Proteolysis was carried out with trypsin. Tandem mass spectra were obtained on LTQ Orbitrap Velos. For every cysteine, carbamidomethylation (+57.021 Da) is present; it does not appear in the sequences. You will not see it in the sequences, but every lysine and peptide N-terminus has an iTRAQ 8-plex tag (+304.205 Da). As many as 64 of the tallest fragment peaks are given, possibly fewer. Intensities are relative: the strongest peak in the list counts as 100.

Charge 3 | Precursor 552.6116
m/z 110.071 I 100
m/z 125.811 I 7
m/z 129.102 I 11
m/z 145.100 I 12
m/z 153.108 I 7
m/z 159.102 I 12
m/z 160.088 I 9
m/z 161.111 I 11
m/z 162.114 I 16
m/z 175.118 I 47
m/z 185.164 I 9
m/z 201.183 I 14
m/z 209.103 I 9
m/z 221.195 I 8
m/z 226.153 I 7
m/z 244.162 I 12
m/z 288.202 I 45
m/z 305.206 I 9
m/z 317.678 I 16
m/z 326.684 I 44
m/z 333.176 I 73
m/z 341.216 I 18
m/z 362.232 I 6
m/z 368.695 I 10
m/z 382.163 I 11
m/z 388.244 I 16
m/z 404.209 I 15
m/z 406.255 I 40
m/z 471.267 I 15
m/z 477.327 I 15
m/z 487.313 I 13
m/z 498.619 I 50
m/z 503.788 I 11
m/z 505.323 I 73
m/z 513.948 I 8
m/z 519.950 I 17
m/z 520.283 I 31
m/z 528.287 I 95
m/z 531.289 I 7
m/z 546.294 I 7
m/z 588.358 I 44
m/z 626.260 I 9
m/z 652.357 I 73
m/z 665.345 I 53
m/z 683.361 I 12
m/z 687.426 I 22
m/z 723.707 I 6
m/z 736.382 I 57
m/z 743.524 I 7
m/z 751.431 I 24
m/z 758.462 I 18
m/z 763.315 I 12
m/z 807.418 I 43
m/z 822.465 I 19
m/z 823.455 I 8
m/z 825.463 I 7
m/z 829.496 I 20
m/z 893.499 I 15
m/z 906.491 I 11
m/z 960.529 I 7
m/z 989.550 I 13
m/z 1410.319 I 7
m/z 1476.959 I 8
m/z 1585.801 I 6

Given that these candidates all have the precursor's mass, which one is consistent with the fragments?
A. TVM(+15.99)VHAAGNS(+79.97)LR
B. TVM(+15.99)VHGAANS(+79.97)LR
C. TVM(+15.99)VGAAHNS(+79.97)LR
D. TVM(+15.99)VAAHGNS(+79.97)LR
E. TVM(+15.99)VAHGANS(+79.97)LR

The answer is D. Tally of matched b and y ions: 7 for A, 6 for B, 6 for C, 11 for D and 7 for E.

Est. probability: 0.99
Fragment annotation: 110.071 = Imm-H, 175.118 = y(1), 209.103 = int AH, 288.202 = y(2), 333.176 = y(6)-H3PO4(2+), 368.695 = y(7)-H3PO4(2+), 382.163 = y(6)(2+), 404.209 = y(8)-H3PO4(2+), 406.255 = b(1), 471.267 = y(4)-H3PO4, 477.327 = a(2), 487.313 = b(2)-H2O, 505.323 = b(2), 519.950 = p-H3PO4(3+), 520.283 = p-H3PO4(3+) M+1, 528.287 = y(5)-H3PO4, 588.358 = b(3)-CH4SO, 626.260 = y(5), 652.357 = b(3), 665.345 = y(6)-H3PO4, 687.426 = b(4)-CH4SO, 736.382 = y(7)-H3PO4, 751.431 = b(4), 758.462 = b(5)-CH4SO, 763.315 = y(6), 807.418 = y(8)-H3PO4, 822.465 = b(5), 829.496 = b(6)-CH4SO, 893.499 = b(6), 906.491 = y(9)-H3PO4